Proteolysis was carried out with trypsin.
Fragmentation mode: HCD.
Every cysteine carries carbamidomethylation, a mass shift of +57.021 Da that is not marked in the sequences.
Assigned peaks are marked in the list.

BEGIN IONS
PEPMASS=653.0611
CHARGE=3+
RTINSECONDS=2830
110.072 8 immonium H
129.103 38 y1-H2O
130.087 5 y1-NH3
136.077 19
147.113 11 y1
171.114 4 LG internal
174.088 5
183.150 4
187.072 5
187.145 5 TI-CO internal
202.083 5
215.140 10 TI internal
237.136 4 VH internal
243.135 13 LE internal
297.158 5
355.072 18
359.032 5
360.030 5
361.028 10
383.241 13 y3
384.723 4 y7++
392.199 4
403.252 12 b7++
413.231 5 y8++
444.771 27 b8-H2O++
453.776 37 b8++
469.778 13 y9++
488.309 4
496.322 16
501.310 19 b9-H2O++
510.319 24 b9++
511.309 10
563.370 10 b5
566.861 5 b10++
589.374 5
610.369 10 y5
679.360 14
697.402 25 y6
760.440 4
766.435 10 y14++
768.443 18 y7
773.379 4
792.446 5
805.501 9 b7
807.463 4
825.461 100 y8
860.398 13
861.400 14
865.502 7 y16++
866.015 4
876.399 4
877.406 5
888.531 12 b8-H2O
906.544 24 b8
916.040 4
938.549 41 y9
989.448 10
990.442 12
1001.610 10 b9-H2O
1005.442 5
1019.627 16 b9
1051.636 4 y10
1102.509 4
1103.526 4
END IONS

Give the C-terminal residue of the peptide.
Lysine [K].

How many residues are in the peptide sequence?
Number of residues: 18.

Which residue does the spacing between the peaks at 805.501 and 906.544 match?
Spacing 101.043 -> threonine (T), residue mass 101.048.

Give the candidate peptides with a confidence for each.
KVVVHLETILGASVQHVK, probability 0.99

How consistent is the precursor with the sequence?
Since the calculated m/z is 653.0580, the error works out to +4.8 ppm.

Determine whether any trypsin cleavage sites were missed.
The sequence shows 1: after K1.

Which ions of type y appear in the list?
y1, y3, y5, y6, y7, y8, y9, y10, y14 and y16.

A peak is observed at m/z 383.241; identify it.
The ion y3 accounts for m/z 383.241: the last 3 residues (HVK), charge 1+.